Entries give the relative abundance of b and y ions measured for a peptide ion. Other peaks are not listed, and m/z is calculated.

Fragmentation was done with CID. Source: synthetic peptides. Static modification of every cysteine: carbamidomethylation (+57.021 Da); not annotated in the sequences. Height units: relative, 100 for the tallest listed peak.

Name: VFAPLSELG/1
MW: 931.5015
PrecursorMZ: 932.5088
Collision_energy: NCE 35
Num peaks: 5
528.3181 5 b5
615.3501 80 b6
686.3719 26 y7
744.3926 39 b7
857.4767 100 b8

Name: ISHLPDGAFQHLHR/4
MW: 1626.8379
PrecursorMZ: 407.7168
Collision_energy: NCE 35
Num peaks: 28
175.1190 3 y1
213.1346 2 y3++
226.1368 1 b4++
279.8208 3 y6+++
281.6641 3 y4++
303.4998 2 y7+++
312.1779 4 y2
322.5070 3 y8+++
332.1767 9 b6++
338.1823 11 b3
345.6934 2 y5++
393.2002 25 y10+++
396.2060 4 b8++
419.2275 15 y6++
425.2619 5 y3
430.8949 2 y11+++
451.2664 5 b4
454.7461 3 y7++
476.5812 3 y12+++
483.2568 17 y8++
485.2494 2 b13+++
505.5919 100 y13+++
540.7703 5 y9++
562.3209 3 y4
589.2967 15 y10++
602.2989 2 b11++
645.8387 7 y11++
663.3461 1 b6

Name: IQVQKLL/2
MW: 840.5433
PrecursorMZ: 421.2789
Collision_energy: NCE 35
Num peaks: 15
132.1019 6 y1
242.1499 47 b2
245.1860 6 y2
299.1896 4 b5++
300.7076 1 y5++
341.2183 13 b3
355.7316 26 b6++
364.7369 13 y6++
373.2809 8 y3
469.2769 7 b4
501.3395 17 y4
597.3719 6 b5
600.4079 100 y5
710.4559 26 b6
728.4665 5 y6

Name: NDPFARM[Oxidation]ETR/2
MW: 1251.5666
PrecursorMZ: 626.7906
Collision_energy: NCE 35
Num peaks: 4
276.1666 13 y2
512.2557 100 y8++
552.2446 2 y4
977.4146 7 b8

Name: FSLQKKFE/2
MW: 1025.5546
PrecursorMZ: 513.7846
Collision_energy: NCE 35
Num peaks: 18
148.0604 4 y1
235.1077 14 b2
276.1630 3 y4++
295.1288 27 y2
302.6763 2 b5++
340.1923 4 y5++
348.1918 3 b3
366.7238 10 b6++
396.7343 67 y6++
423.2238 24 y3
440.2504 100 y7++
476.2504 18 b4
551.3188 34 y4
604.3453 11 b5
679.3774 25 y5
732.4403 32 b6
792.4614 28 y6
879.5087 18 b7